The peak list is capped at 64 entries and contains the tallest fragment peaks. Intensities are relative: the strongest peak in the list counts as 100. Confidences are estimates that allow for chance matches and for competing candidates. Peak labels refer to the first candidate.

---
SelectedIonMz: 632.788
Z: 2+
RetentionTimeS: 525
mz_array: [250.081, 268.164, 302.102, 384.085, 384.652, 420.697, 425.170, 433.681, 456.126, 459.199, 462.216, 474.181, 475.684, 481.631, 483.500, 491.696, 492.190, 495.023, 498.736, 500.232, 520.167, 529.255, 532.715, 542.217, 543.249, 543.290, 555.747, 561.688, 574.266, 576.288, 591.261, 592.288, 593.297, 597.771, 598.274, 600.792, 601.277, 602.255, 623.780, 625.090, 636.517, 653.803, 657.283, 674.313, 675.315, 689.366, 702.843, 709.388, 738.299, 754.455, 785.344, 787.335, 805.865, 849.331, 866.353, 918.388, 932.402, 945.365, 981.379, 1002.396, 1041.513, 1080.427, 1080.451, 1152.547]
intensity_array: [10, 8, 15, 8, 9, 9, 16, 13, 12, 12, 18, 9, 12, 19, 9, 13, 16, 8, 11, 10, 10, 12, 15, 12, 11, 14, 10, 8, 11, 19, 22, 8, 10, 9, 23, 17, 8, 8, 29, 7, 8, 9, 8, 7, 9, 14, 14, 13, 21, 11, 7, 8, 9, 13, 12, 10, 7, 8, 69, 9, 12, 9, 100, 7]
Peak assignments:
  425.170 y7-17^2
  433.681 y7^2
  462.216 y4
  520.167 internal-DQM(ox)E
  591.261 y5
  600.792 precursor-64^2
  623.780 precursor-18^2
  657.283 b6-17
  674.313 b6
  738.299 y6
  785.344 b7-18
  849.331 y7-17
  866.353 y7
  932.402 b8
  981.379 y8
  1080.451 y9
Candidate peptides:
#1 ALVDQM(ox)EEEGK (firm)
Monoisotopic mass: 1263.5653 Da; Matched intensity: 41%; Residues whose order the peaks leave open: A1-L2, E9-K11

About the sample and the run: The sample was prepared from Akkermansia muciniphila ATCC BAA-835. Experimental condition: strain: ATCC BAA-835; treatment: monoculture; medium: BHI base medium; material: cell pellet; time: 24 h. Peptides were produced with trypsin as the protease. Tandem mass spectra were obtained on timsTOF Pro.